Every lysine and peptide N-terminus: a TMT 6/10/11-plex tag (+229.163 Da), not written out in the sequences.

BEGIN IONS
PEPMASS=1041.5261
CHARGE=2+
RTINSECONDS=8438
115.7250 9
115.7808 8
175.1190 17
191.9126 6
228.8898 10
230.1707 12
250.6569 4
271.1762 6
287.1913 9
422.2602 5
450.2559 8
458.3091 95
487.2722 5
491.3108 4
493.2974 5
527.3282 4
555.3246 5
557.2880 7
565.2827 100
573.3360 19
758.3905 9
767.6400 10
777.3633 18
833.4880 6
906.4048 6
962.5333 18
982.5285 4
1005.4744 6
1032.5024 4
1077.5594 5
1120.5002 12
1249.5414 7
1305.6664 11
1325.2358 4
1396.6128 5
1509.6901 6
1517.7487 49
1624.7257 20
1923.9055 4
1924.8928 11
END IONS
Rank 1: GYDPDEVDEFLDGIIR (90%)
Modifications: only the fixed ones | Molecular formula: C90[13C]4H141N20[15N]O32 | Calculated monoisotopic mass: 2081.0156 Da | Mass error: +10.6 ppm | Intensity explained: 81% | Backbone bonds with an ion: 12 of 15 | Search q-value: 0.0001 | From protein: Cell cycle protein GpsB (gpsB, A0A0E3CN75) | Residues: 29-44 | Taxon: Lacticaseibacillus rhamnosus | Order taken from the database: P4-D5, G13-I15
Assigned peaks: b3 (565.2827), y4 (458.3091), y13 (1517.7487), b12 (1624.7257), y5 (573.3360), b5 (777.3633), y8 (962.5333), y1 (175.1190), cleaved tag (230.1707), b8 (1120.5002), y11 (1305.6664), b1 (287.1913), b2 (450.2559), b9 (1249.5414), y2-NH3 (271.1762), b6 (906.4048), y7 (833.4880), b7 (1005.4744), b11 (1509.6901), b10 (1396.6128), a2 (422.2602), y5-H2O (555.3246), y9 (1077.5594), prec-H2O++ (1032.5024)

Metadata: Species: Lacticaseibacillus rhamnosus. Recorded for this sample: strain: BS-Pro-8 (KCTC 15876BP); material: bacterial vesicles (extracellular vesicles and cell-derived vesicles, pooled); method: TMT 6-plex, nano-LC C18, Orbitrap Exploris 480; tmt channels: extracellular vesicles and cell-derived vesicles. For digestion, trypsin was used. Fragmentation by HCD.